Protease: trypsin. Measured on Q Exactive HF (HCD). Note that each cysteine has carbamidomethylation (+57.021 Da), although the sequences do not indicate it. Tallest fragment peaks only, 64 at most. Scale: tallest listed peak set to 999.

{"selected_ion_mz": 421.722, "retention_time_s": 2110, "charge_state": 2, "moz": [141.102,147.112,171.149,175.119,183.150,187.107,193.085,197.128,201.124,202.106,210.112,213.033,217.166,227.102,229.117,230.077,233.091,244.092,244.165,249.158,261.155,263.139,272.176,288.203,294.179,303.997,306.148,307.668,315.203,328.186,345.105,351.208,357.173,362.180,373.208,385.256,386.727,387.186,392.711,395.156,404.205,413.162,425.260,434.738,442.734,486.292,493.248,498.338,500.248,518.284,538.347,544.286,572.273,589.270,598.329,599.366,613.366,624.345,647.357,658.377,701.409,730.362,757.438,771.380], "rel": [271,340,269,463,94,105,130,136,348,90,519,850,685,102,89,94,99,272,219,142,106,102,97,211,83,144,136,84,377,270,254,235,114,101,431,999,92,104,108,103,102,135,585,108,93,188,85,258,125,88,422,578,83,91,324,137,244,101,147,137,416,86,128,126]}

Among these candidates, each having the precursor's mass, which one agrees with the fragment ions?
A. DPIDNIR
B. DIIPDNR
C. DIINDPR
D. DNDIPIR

(D)

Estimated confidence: 0.99
Fragment annotation: 175.12 -> y1; 230.08 -> b2; 288.20 -> y2; 345.11 -> b3; 385.26 -> y3; 498.34 -> y4; 613.37 -> y5